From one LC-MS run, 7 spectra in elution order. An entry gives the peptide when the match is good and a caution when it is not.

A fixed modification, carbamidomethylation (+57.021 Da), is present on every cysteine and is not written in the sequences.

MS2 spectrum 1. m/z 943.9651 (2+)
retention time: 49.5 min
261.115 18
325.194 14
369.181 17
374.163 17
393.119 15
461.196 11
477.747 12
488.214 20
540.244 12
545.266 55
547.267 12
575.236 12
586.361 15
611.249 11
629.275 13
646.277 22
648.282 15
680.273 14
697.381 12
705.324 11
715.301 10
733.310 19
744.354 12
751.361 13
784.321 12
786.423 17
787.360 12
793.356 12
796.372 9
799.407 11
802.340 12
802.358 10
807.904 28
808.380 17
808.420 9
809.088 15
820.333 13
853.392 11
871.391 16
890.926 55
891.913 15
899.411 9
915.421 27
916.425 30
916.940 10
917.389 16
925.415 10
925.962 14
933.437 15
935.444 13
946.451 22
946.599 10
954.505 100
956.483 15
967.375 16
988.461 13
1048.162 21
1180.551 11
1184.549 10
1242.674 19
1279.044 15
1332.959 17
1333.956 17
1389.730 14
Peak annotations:
mz,ion
477.747,y9 2+
488.214,int(NPEF)
545.266,y5
646.277,b6
715.301,b7-H2O
733.310,b7
786.423,y7
799.407,y15-NH3 2+
802.340,b8-H2O
807.904,y15 2+
820.333,b8
915.421,b9-H2O
916.425,b9-H2O isotope
933.437,b9
935.444,precursor-NH3 2+
954.505,y9
Possible sequences:
#1 ASNPEFSSIPAQISPEGR (confidence 0.80)

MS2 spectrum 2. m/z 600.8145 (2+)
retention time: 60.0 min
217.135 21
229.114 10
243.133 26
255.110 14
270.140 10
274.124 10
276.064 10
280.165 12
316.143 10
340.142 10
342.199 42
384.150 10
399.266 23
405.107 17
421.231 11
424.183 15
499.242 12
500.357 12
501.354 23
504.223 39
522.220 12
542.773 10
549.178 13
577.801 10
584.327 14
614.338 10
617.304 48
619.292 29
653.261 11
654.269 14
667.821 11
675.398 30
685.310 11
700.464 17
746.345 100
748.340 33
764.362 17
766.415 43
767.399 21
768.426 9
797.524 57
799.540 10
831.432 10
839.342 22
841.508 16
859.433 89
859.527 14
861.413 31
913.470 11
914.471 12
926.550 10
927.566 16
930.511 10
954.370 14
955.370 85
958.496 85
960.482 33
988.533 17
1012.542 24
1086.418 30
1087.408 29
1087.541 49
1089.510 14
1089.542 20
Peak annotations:
mz,ion
243.133,b2
255.110,y2-NH3
342.199,b3
504.223,y4
584.327,b5
617.304,y5
746.345,y6
859.433,y7
958.496,y8
1087.541,y9
Possible sequences:
#1 IEVIEIMTD[Dehydrated]R (confidence 0.45)
#2 IEVIEIMT[Dehydrated]DR (confidence 0.40)

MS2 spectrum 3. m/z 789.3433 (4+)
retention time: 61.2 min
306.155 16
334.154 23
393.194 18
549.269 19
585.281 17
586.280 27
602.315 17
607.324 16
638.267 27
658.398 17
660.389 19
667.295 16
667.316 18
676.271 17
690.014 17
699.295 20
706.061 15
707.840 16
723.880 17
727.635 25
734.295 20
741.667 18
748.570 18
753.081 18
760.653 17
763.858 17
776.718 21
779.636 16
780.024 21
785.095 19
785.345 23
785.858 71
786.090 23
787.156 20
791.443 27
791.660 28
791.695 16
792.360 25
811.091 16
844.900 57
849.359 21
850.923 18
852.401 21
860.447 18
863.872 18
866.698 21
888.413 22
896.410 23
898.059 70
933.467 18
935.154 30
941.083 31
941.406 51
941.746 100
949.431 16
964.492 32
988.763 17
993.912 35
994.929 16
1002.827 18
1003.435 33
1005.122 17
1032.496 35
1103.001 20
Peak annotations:
mz,ion
306.155,a2
334.154,b2
585.281,y10 2+
658.398,y5
706.061,y25 4+
785.095,precursor-NH3 4+
785.345,precursor-NH3 4+ isotope
844.900,y15 2+
852.401,y23 3+
860.447,y7
941.083,y25 3+
1032.496,y9
Possible sequences:
#1 FWEVISDEHGIDPTGTYHGDSDLQLER with a calcium ion in place of two protons (+37.947 Da) (unlocalised) (confidence 0.40)

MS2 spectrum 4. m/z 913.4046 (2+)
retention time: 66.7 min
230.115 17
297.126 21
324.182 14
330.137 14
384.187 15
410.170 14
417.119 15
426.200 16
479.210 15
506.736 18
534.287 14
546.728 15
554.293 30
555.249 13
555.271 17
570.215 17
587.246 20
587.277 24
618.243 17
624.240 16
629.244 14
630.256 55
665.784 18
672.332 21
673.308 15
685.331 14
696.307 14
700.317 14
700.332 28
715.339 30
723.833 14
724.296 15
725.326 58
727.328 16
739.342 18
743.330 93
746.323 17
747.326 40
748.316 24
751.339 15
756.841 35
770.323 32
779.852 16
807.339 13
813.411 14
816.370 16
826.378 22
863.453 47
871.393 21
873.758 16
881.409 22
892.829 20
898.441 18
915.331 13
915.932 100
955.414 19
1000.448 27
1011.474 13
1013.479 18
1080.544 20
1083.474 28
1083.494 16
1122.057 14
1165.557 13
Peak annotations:
mz,ion
297.126,y2
330.137,int(SQN)
554.293,int(PQSIQ)
630.256,b6
715.339,a7
725.326,b7-H2O
739.342,y6
743.330,b7
826.378,y7
871.393,b8
955.414,y8
1000.448,b9
1083.474,y9
Possible sequences:
#1 MADPQSIQESQNLSMF (confidence 0.85)
Backbone bonds with an ion: 6 of 15; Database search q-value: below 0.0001; Order not fixed by the main ion series: M1-S6, Q11-S14, M15-F16

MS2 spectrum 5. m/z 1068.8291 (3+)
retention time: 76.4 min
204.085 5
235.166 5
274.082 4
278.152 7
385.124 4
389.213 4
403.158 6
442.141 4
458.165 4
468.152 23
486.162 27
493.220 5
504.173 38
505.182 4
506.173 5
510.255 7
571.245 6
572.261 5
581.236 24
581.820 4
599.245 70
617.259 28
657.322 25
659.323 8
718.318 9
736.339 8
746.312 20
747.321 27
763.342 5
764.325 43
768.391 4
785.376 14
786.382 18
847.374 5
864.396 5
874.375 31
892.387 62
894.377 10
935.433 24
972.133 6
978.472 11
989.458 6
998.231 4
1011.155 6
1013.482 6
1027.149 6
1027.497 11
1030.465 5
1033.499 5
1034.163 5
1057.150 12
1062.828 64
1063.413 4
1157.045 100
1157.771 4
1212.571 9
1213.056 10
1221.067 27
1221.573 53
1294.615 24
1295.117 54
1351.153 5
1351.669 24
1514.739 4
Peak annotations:
mz,ion
274.082,b2
278.152,y2
486.162,b4-H2O
504.173,b4
599.245,b5-H2O
617.259,b5
746.312,b6-H2O
764.325,b6
864.396,a7
874.375,b7-H2O
892.387,b7
1062.828,precursor-H2O 3+
1157.045,y21 2+
1212.571,y22-NH3 2+
1221.067,y22 2+
1221.573,y22 2+ isotope
1294.615,y23 2+
1295.117,y23 2+ isotope
1351.153,y24 2+
Possible sequences:
#1 CP[Oxidation]ETLFQPSFIGMESAGIHETTYNSIMK (confidence 0.40)

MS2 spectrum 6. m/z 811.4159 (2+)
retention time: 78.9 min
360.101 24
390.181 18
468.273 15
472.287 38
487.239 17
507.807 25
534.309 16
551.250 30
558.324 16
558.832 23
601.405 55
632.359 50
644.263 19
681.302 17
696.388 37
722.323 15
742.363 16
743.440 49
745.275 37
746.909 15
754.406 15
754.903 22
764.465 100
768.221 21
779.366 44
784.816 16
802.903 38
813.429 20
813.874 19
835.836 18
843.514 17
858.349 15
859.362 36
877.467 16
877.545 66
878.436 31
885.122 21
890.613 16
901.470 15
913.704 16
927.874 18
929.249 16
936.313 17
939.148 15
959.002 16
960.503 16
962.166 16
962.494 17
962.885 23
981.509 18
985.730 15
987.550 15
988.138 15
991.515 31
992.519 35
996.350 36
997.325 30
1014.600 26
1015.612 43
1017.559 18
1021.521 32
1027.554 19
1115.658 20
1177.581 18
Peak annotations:
mz,ion
360.101,b3
507.807,y8 2+
558.324,y9 2+
601.405,y5
696.388,y11 2+
745.275,b6
764.465,y6
802.903,precursor-NH3 2+
858.349,b7
877.545,y7
1014.600,y8
1115.658,y9
Possible sequences:
#1 DDEFTHLYTLIVR (confidence 0.99)
Backbone bonds with an ion: 7 of 12; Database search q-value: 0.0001; From protein: Calreticulin (CALR, P27797); Order not fixed by the main ion series: T9-R13

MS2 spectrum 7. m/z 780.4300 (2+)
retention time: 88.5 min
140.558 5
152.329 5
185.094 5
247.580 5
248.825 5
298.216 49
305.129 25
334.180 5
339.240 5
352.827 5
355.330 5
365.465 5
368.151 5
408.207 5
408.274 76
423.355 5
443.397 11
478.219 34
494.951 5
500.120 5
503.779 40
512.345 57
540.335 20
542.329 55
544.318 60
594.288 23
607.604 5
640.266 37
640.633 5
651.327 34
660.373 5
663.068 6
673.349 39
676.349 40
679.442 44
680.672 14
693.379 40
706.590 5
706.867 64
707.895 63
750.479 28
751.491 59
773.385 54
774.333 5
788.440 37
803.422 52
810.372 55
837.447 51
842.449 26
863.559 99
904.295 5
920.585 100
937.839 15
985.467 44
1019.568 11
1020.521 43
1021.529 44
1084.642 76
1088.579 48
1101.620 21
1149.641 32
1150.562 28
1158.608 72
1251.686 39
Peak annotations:
mz,ion
298.216,b3
512.345,a5
540.335,b5
640.266,y5
750.479,b7
810.372,y7
863.559,b8
920.585,b9
1020.521,y9
1021.529,y9 isotope
Possible sequences:
#1 IALLEPLLGYMQAQ (confidence 0.30)

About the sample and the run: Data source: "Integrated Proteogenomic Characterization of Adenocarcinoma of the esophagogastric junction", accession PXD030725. Organism of origin: Homo sapiens. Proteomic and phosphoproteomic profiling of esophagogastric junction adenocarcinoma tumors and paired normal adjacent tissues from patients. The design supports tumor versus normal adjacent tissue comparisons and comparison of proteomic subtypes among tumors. Conditions of this sample: material: esophagogastric junction tissue. Protease: trypsin. For these measurements the instrument was autoflex.